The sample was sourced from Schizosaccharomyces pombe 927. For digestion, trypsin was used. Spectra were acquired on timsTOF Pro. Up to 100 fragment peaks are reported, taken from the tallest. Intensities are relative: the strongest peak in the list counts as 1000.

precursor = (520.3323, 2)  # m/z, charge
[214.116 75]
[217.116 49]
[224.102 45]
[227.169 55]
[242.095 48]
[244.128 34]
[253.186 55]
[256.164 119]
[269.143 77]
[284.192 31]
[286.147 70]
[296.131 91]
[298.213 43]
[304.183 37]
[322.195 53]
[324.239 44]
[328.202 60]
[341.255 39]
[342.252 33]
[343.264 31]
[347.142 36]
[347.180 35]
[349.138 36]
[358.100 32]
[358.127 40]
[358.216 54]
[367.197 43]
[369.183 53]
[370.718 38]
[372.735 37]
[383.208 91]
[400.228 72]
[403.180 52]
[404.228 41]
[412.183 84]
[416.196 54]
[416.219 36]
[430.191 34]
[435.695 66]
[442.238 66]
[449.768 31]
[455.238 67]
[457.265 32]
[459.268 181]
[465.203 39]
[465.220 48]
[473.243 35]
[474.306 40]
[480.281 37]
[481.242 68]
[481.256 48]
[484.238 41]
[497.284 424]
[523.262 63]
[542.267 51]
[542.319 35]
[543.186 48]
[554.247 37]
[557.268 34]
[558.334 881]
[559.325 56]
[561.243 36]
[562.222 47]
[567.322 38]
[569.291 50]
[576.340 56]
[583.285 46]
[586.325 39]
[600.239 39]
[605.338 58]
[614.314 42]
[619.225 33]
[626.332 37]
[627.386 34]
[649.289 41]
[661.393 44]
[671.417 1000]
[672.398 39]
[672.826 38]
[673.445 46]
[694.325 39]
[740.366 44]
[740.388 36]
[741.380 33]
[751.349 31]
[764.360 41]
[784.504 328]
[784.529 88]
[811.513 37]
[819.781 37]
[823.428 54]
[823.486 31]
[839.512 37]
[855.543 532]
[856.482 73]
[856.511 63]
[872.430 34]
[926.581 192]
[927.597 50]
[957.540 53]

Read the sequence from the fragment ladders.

The precursor ion at m/z 520.3323 carries charge 2+, so its neutral mass is 1038.650 Da.

In the y series, reading runs from the C-terminus and begins at water plus a proton (19.018):
y? 459.268: +440.250 = a stretch of undetermined residues
y? 558.334: +99.066 = V
y? 671.417: +113.083 = L/I
y? 784.504: +113.087 = L/I
y? 855.543: +71.039 = A
y? 926.581: +71.038 = A
End of the y ladder to MH+: 113.08 = L/I

Sequence with mass gaps: LAALLV{440.250}. L = Leu or Ile.

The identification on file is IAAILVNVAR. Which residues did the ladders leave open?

440.250 Da is NVAR, whose residues add up to 440.250.
Whole peptide: calculated 1038.655 Da, measured 1038.650.

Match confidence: 99%
Assigned peaks:
ion	m/z
b3	256.164
int. AIL	298.213
y3-NH3	328.202
y4-NH3	442.238
y4	459.268
y5	558.334
y6	671.417
y7	784.504
y8	855.543
y9	926.581